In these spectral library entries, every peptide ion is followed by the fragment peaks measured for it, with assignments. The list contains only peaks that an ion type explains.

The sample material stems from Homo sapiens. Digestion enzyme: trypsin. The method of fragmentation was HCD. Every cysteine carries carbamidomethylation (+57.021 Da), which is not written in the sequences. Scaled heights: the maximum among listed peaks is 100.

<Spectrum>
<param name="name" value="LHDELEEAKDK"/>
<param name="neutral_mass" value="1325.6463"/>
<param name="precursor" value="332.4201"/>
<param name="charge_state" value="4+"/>
<ions>
<p mass="102.055" h="26" label="Imm-E"/>
<p mass="110.072" h="16" label="Imm-H"/>
<p mass="129.102" h="49" label="y1-H2O"/>
<p mass="130.086" h="17" label="y1-NH3"/>
<p mass="147.113" h="19" label="y1"/>
<p mass="223.154" h="5" label="a2"/>
<p mass="231.139" h="18" label="y4^2"/>
<p mass="244.129" h="8" label="y2-H2O"/>
<p mass="251.150" h="39" label="b2"/>
<p mass="286.655" h="22" label="y5-H2O^2"/>
<p mass="348.166" h="7" label="b3-H2O"/>
<p mass="351.177" h="100" label="y6-H2O^2"/>
<p mass="360.182" h="6" label="y6^2"/>
<p mass="364.123" h="5" label="HDE-H2O internal"/>
<p mass="366.177" h="30" label="b3"/>
<p mass="382.136" h="9" label="HDE internal"/>
<p mass="390.237" h="10" label="y3"/>
<p mass="461.272" h="23" label="y4"/>
<p mass="467.227" h="8" label="a4"/>
<p mass="477.211" h="9" label="b4-H2O"/>
<p mass="495.220" h="44" label="b4"/>
<p mass="590.311" h="15" label="y5"/>
<p mass="719.355" h="7" label="y6"/>
</ions>
</Spectrum>
Estimated confidence: secure, 99%